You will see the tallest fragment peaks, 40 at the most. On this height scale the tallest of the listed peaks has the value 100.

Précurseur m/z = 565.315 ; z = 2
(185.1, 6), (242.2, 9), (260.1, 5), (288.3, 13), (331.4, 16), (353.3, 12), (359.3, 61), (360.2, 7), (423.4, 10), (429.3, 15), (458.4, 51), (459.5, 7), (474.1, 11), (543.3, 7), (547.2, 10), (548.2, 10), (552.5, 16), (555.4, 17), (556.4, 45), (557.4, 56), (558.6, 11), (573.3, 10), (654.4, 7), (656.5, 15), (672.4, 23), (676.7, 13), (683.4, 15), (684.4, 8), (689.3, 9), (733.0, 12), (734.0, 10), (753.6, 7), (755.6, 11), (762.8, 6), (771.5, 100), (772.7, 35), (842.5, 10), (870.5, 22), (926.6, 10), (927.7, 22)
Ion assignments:
288.3,y2 +LR
458.4,y4 +VA
557.4,y5 +V
656.5,y6 +V
771.5,y7 +D
870.5,y8 +V
927.7,y9 +G
260.1,b3 +DSG
474.1,b5 +VD
573.3,b6 +V
672.4,b7 +V
842.5,b9 +VA
185.1,b2-H2O
242.2,b3-H2O
555.4,b6-H2O
654.4,b7-H2O
359.3,y3 or b4
556.4,precursor-H2O++
459.5,y4 isotope
772.7,y7 isotope
Suggested sequence: DSGVDVVVALR (secure)
Mods: none | Matched intensity: 71% | Cleavages seen: 7 of 10 | Observed mass: 1128.615 Da

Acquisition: The study's record names Bathymodiolus thermophilus and Bathymodiolus azoricus. The proteins underwent trypsin digestion. Low-resolution MS/MS; allow 0.5 m/z on fragment masses.